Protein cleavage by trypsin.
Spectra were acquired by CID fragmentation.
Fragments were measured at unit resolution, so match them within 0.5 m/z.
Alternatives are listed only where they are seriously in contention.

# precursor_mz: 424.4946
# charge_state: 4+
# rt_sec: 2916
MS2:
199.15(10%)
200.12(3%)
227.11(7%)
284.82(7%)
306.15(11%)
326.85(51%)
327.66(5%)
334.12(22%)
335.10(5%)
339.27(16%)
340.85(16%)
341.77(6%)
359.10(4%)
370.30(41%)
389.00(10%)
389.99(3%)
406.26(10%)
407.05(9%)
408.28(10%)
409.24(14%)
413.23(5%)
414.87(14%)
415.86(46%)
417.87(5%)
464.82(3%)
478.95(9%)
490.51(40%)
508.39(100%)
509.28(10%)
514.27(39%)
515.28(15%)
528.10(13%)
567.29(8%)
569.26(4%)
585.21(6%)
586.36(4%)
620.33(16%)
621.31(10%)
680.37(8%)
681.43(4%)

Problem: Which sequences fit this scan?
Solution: LLKDPLYLGLQEHR
Assignment confidence: confident

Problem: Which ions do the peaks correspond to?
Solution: a2 (199.15); b2 (227.11); y8^3 (339.27); b6^2 (340.85); y6^2 (370.30); b8^2 (478.95); y12^3 (490.51); y8^2 (508.39); y13^3 (528.10); b5 (567.29); y4 (569.26); b6 (680.37); b6 iso1 (681.43)

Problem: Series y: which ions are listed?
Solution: y4, y6, y8, y12 and y13.

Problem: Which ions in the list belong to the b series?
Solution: b2, b5, b6 and b8.

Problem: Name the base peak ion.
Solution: The ion y8^2 gives the peak at m/z 508.39; it corresponds to the last 8 residues (YLGLQEHR), charge 2+.

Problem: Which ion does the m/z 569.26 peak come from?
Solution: The signal at m/z 569.26 is annotated y4: the last 4 residues (QEHR), charge 1+.